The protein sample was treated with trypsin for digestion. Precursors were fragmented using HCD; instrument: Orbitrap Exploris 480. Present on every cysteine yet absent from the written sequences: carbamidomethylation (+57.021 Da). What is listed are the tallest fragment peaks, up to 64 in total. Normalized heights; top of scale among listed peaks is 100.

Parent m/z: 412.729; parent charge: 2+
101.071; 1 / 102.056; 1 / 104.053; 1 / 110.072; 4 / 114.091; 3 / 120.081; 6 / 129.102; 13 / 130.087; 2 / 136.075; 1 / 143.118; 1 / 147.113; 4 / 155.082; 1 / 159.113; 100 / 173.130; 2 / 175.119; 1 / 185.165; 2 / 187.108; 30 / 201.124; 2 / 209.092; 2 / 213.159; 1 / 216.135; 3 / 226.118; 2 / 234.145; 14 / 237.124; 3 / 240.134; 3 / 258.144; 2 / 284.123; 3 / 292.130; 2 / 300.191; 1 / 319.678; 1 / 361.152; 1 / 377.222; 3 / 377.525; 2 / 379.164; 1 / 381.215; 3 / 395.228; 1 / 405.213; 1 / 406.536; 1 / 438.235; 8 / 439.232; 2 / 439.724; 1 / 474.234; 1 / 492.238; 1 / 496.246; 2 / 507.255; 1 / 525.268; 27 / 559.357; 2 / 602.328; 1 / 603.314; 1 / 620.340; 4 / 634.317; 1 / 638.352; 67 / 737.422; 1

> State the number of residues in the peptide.
Its length is 8 residues.

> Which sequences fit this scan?
SVLSGFSK
Match confidence: 99%
Other contenders: -

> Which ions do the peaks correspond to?
147.113 is y1, 234.145 is y2, 381.215 is y3, 438.235 is y4, 525.268 is y5, 638.352 is y6, 319.678 is y6++, 737.422 is y7, 187.108 is b2, 300.191 is b3, 129.102 is y1-H2O, 130.087 is y1-NH3, 216.135 is y2-H2O, 507.255 is y5-H2O, 620.340 is y6-H2O, 159.113 is a2, 173.130 is LS-CO internal, 185.165 is VL-CO internal, 201.124 is LS internal, 213.159 is VL internal, 240.134 is LSG-H2O internal, 258.144 is LSG internal, 292.130 is SGF internal, 379.164 is SGFS internal, 405.213 is LSGF internal, 120.081 is imm F

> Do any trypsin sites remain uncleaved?
Zero.

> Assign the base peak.
m/z 159.113 = a2; the first 2 residues (SV), charge 1+, minus CO.

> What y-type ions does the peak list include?
y1, y2, y3, y4, y5, y6 and y7.